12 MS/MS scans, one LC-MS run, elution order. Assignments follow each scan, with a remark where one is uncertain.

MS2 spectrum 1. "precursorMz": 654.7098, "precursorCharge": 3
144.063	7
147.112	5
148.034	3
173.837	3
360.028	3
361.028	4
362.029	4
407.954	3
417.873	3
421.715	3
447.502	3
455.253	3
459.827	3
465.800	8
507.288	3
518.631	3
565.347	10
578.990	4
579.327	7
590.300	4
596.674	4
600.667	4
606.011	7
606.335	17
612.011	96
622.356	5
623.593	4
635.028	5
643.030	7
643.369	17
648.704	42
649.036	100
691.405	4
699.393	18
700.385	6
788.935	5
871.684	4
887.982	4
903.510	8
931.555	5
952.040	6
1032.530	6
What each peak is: 147.11 [y(1)+ +K]; 565.35 [y(4)+ +RYV]; 1032.53 [y(8)+]; 788.94 [y(12)++]; 903.51 [y(14)++ +TK]; 465.80 [b(7)++]; 699.39 [b(11)++]; 648.70 [precursor-H2O+++]; 649.04 [precursor-NH3+++]
Top hit: RTKKFIRHQSDRYVK
Estimated confidence: tentative, 60%

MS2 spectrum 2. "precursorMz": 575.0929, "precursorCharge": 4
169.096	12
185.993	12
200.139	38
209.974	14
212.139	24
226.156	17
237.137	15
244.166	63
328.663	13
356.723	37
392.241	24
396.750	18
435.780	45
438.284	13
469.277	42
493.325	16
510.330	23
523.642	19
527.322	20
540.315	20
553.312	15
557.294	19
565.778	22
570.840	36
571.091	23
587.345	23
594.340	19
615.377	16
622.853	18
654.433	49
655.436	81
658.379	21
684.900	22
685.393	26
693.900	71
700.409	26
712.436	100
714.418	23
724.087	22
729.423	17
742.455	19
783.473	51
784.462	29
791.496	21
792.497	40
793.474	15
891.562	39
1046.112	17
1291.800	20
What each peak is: 244.17 [y(2)+ +PK]; 615.38 [y(6)+]; 712.44 [y(7)+ +P]; 356.72 [y(7)++]; 783.47 [y(8)+ +A]; 392.24 [y(8)++]; 714.42 [y(15)++]; 200.14 [b(2)+ +KA]; 527.32 [b(5)+ +KQA]; 742.46 [b(7)+ +SK]; 435.78 [b(8)++ +K]; 587.35 [b(11)++ +TAM]; 622.85 [b(12)++ +A]; 658.38 [b(13)++ +A]; 693.90 [b(14)++ +A]; 793.47 [b(16)++ +KA]; 685.39 [b(21)+++]; 226.16 [y(2)-H2O+]; 438.28 [b(4)-H2O+]; 684.90 [b(14)-H2O++]; 784.46 [b(16)-H2O++]; 570.84 [precursor-NH3++++]; 169.10 [AP internal]; 469.28 [PTKAA internal]; 571.09 [precursor-NH3++++ M+1]
Top hit: KAKQASKKTAMAAAKAPTKAAPK
Estimated confidence: firm, 99%

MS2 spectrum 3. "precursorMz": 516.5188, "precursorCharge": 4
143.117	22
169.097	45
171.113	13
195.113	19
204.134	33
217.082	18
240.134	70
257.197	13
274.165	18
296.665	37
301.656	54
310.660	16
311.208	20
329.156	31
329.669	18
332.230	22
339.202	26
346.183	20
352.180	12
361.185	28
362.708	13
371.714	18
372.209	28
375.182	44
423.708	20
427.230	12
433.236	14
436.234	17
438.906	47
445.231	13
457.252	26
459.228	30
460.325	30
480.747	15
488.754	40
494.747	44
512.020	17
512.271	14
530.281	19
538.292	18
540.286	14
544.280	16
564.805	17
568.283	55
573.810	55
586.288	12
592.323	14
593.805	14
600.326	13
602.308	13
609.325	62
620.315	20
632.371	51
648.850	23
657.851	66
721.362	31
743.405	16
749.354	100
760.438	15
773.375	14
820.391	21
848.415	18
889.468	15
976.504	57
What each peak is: 204.13 [y(2)+ +GK]; 332.23 [y(3)+ +K]; 460.33 [y(4)+ +K]; 632.37 [y(6)+ +GD]; 760.44 [y(7)+ +Q]; 889.47 [y(8)+ +E]; 976.50 [y(9)+ +S]; 488.75 [y(9)++]; 538.29 [y(10)++ +V]; 573.81 [y(11)++ +A]; 609.33 [y(12)++ +A]; 657.85 [y(13)++ +P]; 438.91 [y(13)+++]; 329.16 [b(3)+ +GRD]; 457.25 [b(4)+ +K]; 620.32 [b(5)+ +Y]; 310.66 [b(5)++]; 749.35 [b(6)+ +E]; 375.18 [b(6)++]; 423.71 [b(7)++ +P]; 459.23 [b(8)++ +A]; 494.75 [b(9)++ +A]; 544.28 [b(10)++ +V]; 743.41 [y(7)-NH3+]; 371.71 [y(7)-H2O++]; 372.21 [y(7)-NH3++]; 436.23 [y(8)-H2O++]; 564.81 [y(11)-H2O++]; 600.33 [y(12)-H2O++]; 648.85 [y(13)-H2O++]; 602.31 [b(5)-H2O+]; 301.66 [b(5)-H2O++]; 592.32 [a(5)+]; 721.36 [a(6)+]; 512.02 [precursor-H2O++++]; 143.12 [AV-CO internal]; 169.10 [PA internal]; 171.11 [AV internal]; 217.08 [SE internal]; 240.13 [PAA internal]; 257.20 [KK internal]; 339.20 [PAAV internal]; 512.27 [precursor-H2O++++ M+1]
Top hit: GRDKYEPAAVSEQGDKKGK
Estimated confidence: firm, 99%

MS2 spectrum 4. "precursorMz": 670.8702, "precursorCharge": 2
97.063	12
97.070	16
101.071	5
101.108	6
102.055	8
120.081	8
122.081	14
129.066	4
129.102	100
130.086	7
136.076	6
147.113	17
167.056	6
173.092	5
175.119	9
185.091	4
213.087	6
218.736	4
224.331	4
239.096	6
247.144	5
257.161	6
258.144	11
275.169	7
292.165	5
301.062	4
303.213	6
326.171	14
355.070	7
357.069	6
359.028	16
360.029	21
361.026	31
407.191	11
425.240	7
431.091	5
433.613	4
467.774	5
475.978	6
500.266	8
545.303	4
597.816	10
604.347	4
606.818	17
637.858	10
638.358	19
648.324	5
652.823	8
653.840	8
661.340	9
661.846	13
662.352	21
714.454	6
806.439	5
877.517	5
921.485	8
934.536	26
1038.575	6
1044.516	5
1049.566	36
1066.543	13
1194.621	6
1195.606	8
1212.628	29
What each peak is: 147.11 [y(1)+ +K]; 275.17 [y(2)+ +Q]; 714.45 [y(6)+]; 877.52 [y(7)+ +Y]; 934.54 [y(8)+ +G]; 467.77 [y(8)++]; 1049.57 [y(9)+ +D]; 1212.63 [y(10)+ +Y]; 606.82 [y(10)++]; 292.17 [b(2)+ +KY]; 407.19 [b(3)+ +D]; 1194.62 [b(10)+]; 597.82 [b(10)++]; 129.10 [y(1)-H2O+]; 130.09 [y(1)-NH3+]; 257.16 [y(2)-H2O+]; 258.14 [y(2)-NH3+]; 1195.61 [y(10)-NH3+]; 101.11 [a(1)+]; 662.35 [precursor-NH3++]; 101.07 [immonium Q]; 136.08 [immonium Y]
Top hit: KYDGYARVIQK
Estimated confidence: good, 95%

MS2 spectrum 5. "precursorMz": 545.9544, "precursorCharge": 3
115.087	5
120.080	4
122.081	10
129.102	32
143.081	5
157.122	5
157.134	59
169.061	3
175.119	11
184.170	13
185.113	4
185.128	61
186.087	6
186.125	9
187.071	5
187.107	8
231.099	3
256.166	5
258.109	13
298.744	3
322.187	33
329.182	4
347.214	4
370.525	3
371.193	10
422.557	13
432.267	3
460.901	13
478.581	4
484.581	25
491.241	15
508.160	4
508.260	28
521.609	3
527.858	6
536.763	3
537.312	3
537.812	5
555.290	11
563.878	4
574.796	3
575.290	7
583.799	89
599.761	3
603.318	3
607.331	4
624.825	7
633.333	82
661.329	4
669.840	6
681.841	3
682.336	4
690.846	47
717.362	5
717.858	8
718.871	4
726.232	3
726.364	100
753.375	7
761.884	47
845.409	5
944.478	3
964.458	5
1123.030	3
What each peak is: 175.12 [y(1)+ +R]; 322.19 [y(2)+ +F]; 607.33 [y(4)+ +RE]; 491.24 [y(8)++]; 555.29 [y(9)++ +K]; 583.80 [y(10)++ +G]; 633.33 [y(11)++ +V]; 690.85 [y(12)++ +D]; 460.90 [y(12)+++]; 726.36 [y(13)++ +A]; 484.58 [y(13)+++]; 761.88 [y(14)++ +A]; 508.26 [y(14)+++]; 185.13 [b(2)+ +LA]; 256.17 [b(3)+ +A]; 371.19 [b(4)+ +D]; 574.80 [y(10)-H2O++]; 575.29 [y(10)-NH3++]; 624.83 [y(11)-NH3++]; 681.84 [y(12)-H2O++]; 682.34 [y(12)-NH3++]; 717.36 [y(13)-H2O++]; 717.86 [y(13)-NH3++]; 753.38 [y(14)-NH3++]; 157.13 [a(2)+]; 115.09 [AA-CO internal]; 143.08 [AA internal]; 186.13 [GK internal]; 187.07 [AD internal]; 231.10 [TE internal]; 258.11 [AAD internal]; 120.08 [immonium F]
Top hit: LAADVGKSGTEREFR
Estimated confidence: firm, 99%

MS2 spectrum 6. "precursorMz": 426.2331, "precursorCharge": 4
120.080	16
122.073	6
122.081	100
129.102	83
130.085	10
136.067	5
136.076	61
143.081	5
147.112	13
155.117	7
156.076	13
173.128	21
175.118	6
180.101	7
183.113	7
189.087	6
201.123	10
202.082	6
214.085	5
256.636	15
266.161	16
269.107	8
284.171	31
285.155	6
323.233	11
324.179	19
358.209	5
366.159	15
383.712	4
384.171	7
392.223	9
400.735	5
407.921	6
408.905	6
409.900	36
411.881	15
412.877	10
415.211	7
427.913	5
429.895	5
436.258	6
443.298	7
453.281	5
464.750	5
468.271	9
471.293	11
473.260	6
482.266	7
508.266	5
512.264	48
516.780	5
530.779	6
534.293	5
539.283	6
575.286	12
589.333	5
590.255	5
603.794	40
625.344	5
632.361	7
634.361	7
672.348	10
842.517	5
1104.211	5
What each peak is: 147.11 [y(1)+ +K]; 284.17 [y(2)+ +H]; 415.21 [y(3)+ +M]; 512.26 [y(4)+ +P]; 256.64 [y(4)++]; 625.34 [y(5)+ +L]; 358.21 [b(4)+]; 471.29 [b(5)+ +L]; 400.74 [b(8)++ +KSN]; 482.27 [b(9)++ +Y]; 539.28 [b(10)++ +N]; 129.10 [y(1)-H2O+]; 130.09 [y(1)-NH3+]; 266.16 [y(2)-H2O+]; 183.11 [b(2)-NH3+]; 453.28 [b(5)-H2O+]; 392.22 [b(8)-NH3++]; 473.26 [b(9)-H2O++]; 530.78 [b(10)-NH3++]; 443.30 [a(5)+]; 366.16 [PMH internal]; 136.08 [immonium Y]
Top hit: KAASLKSNYNLPMHK
Estimated confidence: firm, 99%

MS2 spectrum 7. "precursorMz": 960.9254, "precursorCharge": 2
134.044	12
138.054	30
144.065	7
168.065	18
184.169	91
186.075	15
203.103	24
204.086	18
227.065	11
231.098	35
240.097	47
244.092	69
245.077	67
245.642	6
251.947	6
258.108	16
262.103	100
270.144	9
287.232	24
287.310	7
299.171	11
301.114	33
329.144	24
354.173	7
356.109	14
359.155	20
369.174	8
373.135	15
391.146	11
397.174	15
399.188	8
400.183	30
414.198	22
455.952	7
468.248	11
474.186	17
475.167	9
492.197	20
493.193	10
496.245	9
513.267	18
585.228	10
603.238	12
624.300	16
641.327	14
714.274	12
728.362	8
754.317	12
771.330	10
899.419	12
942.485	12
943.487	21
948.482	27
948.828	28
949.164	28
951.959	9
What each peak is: 134.04 [y(1)+ +D]; 262.10 [y(2)+ +Q]; 391.15 [y(3)+ +E]; 492.20 [y(4)+ +T]; 329.14 [b(3)+ +VDN]; 400.18 [b(4)+ +A]; 513.27 [b(5)+ +L]; 641.33 [b(6)+ +Q]; 728.36 [b(7)+ +S]; 899.42 [b(9)+ +GN]; 244.09 [y(2)-H2O+]; 245.08 [y(2)-NH3+]; 373.14 [y(3)-H2O+]; 474.19 [y(4)-H2O+]; 475.17 [y(4)-NH3+]; 496.25 [b(5)-NH3+]; 624.30 [b(6)-NH3+]; 299.17 [NAL internal]; 301.11 [DNA internal]; 359.16 [TEQ internal]; 414.20 [DNAL internal]
Top hit: VDNALQSGNSQESVTEQD
Estimated confidence: firm, 99%

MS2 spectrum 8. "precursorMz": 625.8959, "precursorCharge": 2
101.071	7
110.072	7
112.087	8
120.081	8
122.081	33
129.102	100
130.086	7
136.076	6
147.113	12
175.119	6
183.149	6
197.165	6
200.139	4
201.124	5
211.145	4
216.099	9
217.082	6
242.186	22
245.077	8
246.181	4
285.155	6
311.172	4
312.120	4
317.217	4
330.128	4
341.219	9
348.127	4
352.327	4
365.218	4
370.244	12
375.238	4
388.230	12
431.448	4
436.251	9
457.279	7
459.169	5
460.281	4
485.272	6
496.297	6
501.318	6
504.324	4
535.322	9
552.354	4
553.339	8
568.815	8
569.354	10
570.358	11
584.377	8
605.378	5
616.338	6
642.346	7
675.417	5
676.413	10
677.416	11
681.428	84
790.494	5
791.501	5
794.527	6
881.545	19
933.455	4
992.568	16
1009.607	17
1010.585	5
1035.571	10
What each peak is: 147.11 [y(1)+ +K]; 246.18 [y(2)+ +V]; 317.22 [y(3)+ +A]; 584.38 [y(6)+ +PGL]; 681.43 [y(7)+ +P]; 341.22 [y(7)++]; 794.53 [y(8)+ +L]; 881.55 [y(9)+ +S]; 1009.61 [y(10)+ +Q]; 569.35 [y(11)++ +K]; 242.19 [b(2)+ +LK]; 370.24 [b(3)+ +Q]; 457.28 [b(4)+ +S]; 570.36 [b(5)+ +L]; 129.10 [y(1)-H2O+]; 130.09 [y(1)-NH3+]; 992.57 [y(10)-NH3+]; 496.30 [y(10)-H2O++]; 552.35 [b(5)-H2O+]; 553.34 [b(5)-NH3+]; 183.15 [LP-CO internal]; 201.12 [SL internal]; 211.15 [LP internal]; 216.10 [QS internal]; 365.22 [LPPG internal]; 535.32 [PPGLAV internal]; 101.07 [immonium Q]
Top hit: LKQSLPPGLAVK
Estimated confidence: firm, 99%

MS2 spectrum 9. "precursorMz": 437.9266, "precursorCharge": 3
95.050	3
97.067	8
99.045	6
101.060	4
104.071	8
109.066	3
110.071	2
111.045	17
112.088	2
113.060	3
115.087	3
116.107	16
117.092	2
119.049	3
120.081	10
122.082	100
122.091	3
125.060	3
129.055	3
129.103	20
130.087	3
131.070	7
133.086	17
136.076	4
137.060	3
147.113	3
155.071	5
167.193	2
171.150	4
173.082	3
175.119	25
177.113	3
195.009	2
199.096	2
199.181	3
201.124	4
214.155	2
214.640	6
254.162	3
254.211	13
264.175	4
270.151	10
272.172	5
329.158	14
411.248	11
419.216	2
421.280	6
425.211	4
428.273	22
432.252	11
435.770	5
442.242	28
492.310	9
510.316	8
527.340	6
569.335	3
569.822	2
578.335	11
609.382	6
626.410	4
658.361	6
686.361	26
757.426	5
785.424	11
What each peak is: 175.12 [y(1)+ +R]; 428.27 [y(3)+ +PR]; 214.64 [y(3)++]; 527.34 [y(4)+ +V]; 264.18 [y(4)++]; 626.41 [y(5)+ +V]; 435.77 [y(7)++ +PF]; 492.31 [y(8)++ +L]; 578.34 [y(10)++ +GD]; 329.16 [b(3)+ +RGD]; 442.24 [b(4)+ +L]; 270.15 [b(5)++ +P]; 686.36 [b(6)+ +F]; 785.42 [b(7)+ +V]; 569.34 [b(10)++ +VPR]; 411.25 [y(3)-NH3+]; 510.32 [y(4)-NH3+]; 609.38 [y(5)-NH3+]; 569.82 [y(10)-NH3++]; 425.21 [b(4)-NH3+]; 432.25 [precursor-NH3+++]; 254.16 [PR internal]; 112.09 [immonium R-NH3]; 120.08 [immonium F]
Top hit: RGDLPFVVPRR
Estimated confidence: firm, 98%

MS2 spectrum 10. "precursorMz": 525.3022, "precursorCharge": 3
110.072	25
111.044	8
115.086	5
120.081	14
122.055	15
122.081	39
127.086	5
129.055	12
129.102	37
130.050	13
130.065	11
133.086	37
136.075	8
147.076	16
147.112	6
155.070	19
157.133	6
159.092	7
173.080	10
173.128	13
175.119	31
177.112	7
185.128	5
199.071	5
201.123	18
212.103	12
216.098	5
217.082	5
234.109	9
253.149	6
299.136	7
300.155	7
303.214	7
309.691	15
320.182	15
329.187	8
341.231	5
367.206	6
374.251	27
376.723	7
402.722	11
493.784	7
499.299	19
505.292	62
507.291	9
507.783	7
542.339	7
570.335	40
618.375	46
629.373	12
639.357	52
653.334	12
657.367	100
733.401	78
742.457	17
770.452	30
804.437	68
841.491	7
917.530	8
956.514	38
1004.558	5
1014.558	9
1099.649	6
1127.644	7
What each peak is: 175.12 [y(1)+ +R]; 303.21 [y(2)+ +K]; 374.25 [y(3)+ +A]; 505.29 [y(4)+ +M]; 253.15 [y(4)++]; 618.38 [y(5)+ +I]; 309.69 [y(5)++]; 733.40 [y(6)+ +D]; 367.21 [y(6)++]; 804.44 [y(7)+ +A]; 402.72 [y(7)++]; 917.53 [y(8)+ +L]; 1004.56 [y(9)+ +S]; 341.23 [b(3)+ +RAI]; 499.30 [b(5)+ +TG]; 570.34 [b(6)+ +A]; 657.37 [b(7)+ +S]; 329.19 [b(7)++]; 770.45 [b(8)+ +L]; 841.49 [b(9)+ +A]; 956.51 [b(10)+ +D]; 639.36 [b(7)-H2O+]; 320.18 [b(7)-H2O++]; 376.72 [b(8)-H2O++]; 542.34 [a(6)+]; 629.37 [a(7)+]; 742.46 [a(8)+]; 157.13 [AI-CO internal]; 173.13 [SL-CO internal]; 185.13 [AI internal]; 201.12 [SL internal]; 216.10 [GAS internal]; 300.16 [LAD internal]
Top hit: RAITGASLADIMAKR
Estimated confidence: firm, 98%

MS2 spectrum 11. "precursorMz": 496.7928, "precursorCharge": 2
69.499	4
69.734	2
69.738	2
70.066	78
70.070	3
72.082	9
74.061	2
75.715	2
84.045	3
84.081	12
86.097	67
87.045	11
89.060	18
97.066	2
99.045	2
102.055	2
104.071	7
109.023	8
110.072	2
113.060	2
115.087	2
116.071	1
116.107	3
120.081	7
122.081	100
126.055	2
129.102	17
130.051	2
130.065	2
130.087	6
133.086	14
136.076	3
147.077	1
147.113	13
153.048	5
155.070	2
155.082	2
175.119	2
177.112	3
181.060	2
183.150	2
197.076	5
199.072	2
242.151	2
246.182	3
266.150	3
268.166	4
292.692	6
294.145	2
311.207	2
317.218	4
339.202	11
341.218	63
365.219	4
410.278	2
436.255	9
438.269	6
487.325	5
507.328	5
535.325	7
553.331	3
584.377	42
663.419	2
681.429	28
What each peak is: 147.11 [y(1)+ +K]; 246.18 [y(2)+ +V]; 317.22 [y(3)+ +A]; 487.33 [y(5)+ +GL]; 584.38 [y(6)+ +P]; 292.69 [y(6)++]; 681.43 [y(7)+ +P]; 341.22 [y(7)++]; 199.07 [b(2)+ +[Gln->pyro-Glu]-QS]; 129.10 [y(1)-H2O+]; 130.09 [y(1)-NH3+]; 181.06 [b(2)-H2O+]; 294.15 [b(3)-H2O+]; 84.05 [a(1)+]; 155.08 [PG internal]; 242.15 [GLA internal]; 268.17 [PGL internal]; 339.20 [PGLA internal]; 365.22 [LPPG internal]; 436.26 [PPGLA internal]; 438.27 [PGLAV internal]; 535.33 [PPGLAV internal]; 70.07 [immonium P]; 72.08 [immonium V]; 84.08 [immonium K-NH3]; 86.10 [immonium L/I]
Top hit: [Gln->pyro-Glu]-QSLPPGLAVK
Estimated confidence: good, 90%

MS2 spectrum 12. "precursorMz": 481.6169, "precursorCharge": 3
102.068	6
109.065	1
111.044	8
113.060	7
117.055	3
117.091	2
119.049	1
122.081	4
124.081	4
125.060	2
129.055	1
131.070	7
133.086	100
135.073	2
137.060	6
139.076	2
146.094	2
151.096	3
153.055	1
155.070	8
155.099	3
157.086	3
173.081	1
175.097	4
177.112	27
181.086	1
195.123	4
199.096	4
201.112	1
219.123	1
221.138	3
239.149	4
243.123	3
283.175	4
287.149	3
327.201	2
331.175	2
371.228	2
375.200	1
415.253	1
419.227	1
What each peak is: nothing assigned
Top hit: unidentified

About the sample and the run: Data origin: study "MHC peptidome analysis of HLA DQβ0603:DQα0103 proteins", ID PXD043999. Sample species: Homo sapiens. HLA class II DQB1*06:03:DQA1*01:03 proteins were purified from two EBV-transformed B cell lines and their bound peptides were identified by LC-MS/MS. The question is which HLA class I derived peptides are presented, in a line strongly reactive to a patient serum versus a weakly reactive one. Recorded for this sample: material: EBV-transformed B cell line, HLA-DQ peptidome. The peptides under study were measured in the absence of a protease digestion step. Instrument: Q Exactive; fragmentation: HCD.